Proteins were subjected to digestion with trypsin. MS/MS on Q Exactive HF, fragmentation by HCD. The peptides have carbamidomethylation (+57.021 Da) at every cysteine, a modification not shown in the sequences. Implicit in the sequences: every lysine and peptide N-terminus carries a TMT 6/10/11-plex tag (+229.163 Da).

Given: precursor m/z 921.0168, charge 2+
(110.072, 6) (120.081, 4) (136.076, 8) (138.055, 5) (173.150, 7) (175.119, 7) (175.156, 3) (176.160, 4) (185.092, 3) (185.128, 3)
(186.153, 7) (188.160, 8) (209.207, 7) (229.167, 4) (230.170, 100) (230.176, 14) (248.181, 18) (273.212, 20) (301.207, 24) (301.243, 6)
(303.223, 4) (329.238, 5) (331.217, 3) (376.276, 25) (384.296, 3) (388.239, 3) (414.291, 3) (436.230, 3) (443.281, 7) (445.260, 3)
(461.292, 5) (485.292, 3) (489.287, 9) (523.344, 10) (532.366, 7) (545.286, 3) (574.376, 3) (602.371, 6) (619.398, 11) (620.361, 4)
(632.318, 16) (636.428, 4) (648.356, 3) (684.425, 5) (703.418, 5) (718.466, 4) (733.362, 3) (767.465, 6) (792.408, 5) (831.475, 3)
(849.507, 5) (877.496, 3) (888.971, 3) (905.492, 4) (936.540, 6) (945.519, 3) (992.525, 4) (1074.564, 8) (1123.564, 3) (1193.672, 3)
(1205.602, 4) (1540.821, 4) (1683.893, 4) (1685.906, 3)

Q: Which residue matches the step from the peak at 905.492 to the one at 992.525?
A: For a gap of 87.033, the match is serine (S), with residue mass 87.032.

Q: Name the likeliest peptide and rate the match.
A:
1. APSYSGLSMVSGVK | high

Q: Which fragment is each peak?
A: {"intact tag": 230.170, "y1": 376.276, "b1": 301.207, "a1": 273.212, "y4": 619.398, "imm. Y": 136.076, "y3": 532.366, "y4-NH3": 602.371, "y7": 936.540, "y6": 849.507, "b6": 792.408, "a4": 620.361, "y5": 718.466, "b7": 905.492, "y13": 1540.821, "b8": 992.525, "y10": 1193.672, "b9": 1123.564, "b4": 648.356, "b3": 485.292, "a7": 877.496}

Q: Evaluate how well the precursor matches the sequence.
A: Compared with the calculated m/z (921.0158), the error amounts to +1.1 ppm.

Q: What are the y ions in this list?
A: y1, y3, y4, y5, y6, y7, y10 and y13.

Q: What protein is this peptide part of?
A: Spastin (SPAST, Q9UBP0), residues 266 to 279.